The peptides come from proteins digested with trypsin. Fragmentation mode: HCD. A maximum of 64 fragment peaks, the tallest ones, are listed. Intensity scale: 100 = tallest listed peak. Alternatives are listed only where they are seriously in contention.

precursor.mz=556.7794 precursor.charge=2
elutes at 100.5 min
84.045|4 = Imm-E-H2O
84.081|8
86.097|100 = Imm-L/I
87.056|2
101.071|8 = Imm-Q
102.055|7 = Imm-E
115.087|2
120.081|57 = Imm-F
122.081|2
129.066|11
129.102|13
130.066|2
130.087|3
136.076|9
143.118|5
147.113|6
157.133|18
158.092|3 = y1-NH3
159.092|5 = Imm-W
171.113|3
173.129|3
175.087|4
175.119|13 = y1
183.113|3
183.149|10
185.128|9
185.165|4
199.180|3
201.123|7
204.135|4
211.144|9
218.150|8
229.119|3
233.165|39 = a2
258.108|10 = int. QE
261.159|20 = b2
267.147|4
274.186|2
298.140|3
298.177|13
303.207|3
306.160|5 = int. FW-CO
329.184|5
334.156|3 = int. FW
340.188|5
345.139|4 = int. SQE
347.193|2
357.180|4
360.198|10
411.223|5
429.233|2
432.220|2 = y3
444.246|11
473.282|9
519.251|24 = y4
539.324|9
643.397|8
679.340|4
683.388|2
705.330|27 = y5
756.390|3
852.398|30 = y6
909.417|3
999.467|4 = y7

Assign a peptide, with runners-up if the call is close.
LFFWSQER
Est. probability: 0.99

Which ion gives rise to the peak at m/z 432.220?
m/z 432.220 is y3: the last 3 residues (QER), charge 1+.

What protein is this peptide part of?
Pru domain-containing protein (PANT1444_LOCUS17687, A0A7S0NBG7, Phaeocystis antarctica), residues 119 to 126.

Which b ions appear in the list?
b2.